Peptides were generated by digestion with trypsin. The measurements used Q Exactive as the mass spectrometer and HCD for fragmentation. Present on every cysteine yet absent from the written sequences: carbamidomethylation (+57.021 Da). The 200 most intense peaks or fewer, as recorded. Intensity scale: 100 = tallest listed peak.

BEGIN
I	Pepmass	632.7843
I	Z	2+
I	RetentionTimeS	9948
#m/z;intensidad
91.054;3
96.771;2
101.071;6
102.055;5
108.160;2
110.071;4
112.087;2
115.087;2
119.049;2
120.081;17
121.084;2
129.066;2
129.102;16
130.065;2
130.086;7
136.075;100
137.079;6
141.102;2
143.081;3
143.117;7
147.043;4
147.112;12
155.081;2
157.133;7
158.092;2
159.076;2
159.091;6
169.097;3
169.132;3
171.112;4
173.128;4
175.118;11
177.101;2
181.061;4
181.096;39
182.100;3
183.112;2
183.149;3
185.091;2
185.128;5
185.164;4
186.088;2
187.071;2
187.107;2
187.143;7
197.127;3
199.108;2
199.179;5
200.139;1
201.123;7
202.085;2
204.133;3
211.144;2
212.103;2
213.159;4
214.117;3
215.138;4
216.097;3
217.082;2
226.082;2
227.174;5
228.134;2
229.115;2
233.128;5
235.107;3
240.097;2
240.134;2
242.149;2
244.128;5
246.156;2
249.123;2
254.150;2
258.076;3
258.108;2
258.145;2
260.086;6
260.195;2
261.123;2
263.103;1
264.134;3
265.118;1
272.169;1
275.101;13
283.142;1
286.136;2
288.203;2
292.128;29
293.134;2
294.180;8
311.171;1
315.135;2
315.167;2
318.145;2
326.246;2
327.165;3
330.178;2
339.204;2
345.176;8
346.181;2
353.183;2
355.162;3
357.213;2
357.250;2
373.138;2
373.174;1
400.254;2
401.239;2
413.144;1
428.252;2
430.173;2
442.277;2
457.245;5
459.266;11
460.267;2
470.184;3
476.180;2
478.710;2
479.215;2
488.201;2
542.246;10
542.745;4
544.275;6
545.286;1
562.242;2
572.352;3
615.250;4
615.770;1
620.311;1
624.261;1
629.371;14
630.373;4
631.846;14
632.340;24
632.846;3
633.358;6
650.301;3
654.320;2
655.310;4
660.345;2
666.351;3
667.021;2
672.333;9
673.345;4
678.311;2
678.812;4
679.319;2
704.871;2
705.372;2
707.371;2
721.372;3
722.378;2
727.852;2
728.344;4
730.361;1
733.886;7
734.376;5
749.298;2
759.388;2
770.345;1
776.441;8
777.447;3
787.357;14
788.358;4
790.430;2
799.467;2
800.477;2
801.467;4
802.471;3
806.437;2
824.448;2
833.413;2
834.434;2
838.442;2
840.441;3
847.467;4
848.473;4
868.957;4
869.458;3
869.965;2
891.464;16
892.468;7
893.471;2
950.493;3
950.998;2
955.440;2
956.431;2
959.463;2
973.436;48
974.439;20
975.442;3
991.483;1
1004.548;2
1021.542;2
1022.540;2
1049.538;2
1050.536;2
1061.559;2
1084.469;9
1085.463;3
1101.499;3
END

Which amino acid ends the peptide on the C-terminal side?
K, that is, lysine.

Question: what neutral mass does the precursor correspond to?
It is 1263.554 Da, since (m/z − 1.00728) × 2 gives that value.

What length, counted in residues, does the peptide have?
The peptide is 9 residues long.

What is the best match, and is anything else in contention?
YQWDQSYFK
How sure: 99%

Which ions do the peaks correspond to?
101.07 imm Q
120.08 imm F
121.08 imm F M+1
129.10 y1-18
130.09 y1-17
136.08 imm Y
137.08 imm Y M+1
147.11 y1
159.09 imm W
216.10 internal QS
264.13 a2
275.10 b2-17
292.13 b2
294.18 y2
430.17 internal QWD
457.25 y3
478.71 y7-17(2+)
479.22 y7-17(2+) M+1
542.25 y8-18(2+)
542.75 y8-18(2+) M+1
544.28 y4
654.32 y5-18
655.31 y5-17
672.33 y5
787.36 y6
788.36 y6 M+1
973.44 y7
974.44 y7 M+1
975.44 y7 M+2
1084.47 y8-17
1085.46 y8-17 M+1
1101.50 y8